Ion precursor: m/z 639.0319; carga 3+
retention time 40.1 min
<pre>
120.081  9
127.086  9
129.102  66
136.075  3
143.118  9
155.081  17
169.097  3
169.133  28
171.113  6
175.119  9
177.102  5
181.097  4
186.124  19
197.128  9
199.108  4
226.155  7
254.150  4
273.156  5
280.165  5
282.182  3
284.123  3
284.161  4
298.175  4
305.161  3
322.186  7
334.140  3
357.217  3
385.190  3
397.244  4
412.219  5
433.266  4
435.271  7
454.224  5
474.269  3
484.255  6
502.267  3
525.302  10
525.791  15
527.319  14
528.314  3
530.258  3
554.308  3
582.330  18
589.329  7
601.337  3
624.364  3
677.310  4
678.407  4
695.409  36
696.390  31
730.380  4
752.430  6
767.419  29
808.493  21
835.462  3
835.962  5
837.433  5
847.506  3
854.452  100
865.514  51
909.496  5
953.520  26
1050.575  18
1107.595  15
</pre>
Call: GLIKDPALGPVSANFLFR - near certain
Modified residues: none; Theoretical neutral mass: 1914.0727 Da; Intensity explained: 67%; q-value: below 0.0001; Source protein: Trypsin-like protein serine protease typically periplasmic contain C-terminal PDZ domain-like protein (Amuc_0670, B2UPX2); Organism: Akkermansia muciniphila
Fragment annotation:
120.081,imm. F
127.086,GP-CO internal
143.118,a2
155.081,GP internal
169.097,PA internal
169.133,PV-CO internal
171.113,b2
175.119,y1
197.128,PV internal
254.150,GPV internal
282.182,PAL internal
284.123,DPA internal
284.161,PVS internal
305.161,y2-NH3
322.186,y2
412.219,KDPA internal
433.266,b9²⁺
435.271,y3
525.791,y9²⁺
527.319,b5
582.330,y16³⁺
695.409,b7
767.419,y6
808.493,b8
837.433,y7-NH3
847.506,b9-H2O
854.452,y7
865.514,b9
953.520,y8
1050.575,y9
1107.595,y10

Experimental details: Sample: Akkermansia muciniphila ATCC BAA-835. Sample conditions: strain: MucT (ATCC BAA-835); material: cells; medium: basal medium; treatment: vehicle control; time: 21 h. The digestion used trypsin. Acquisition: HCD on Orbitrap Exploris 480.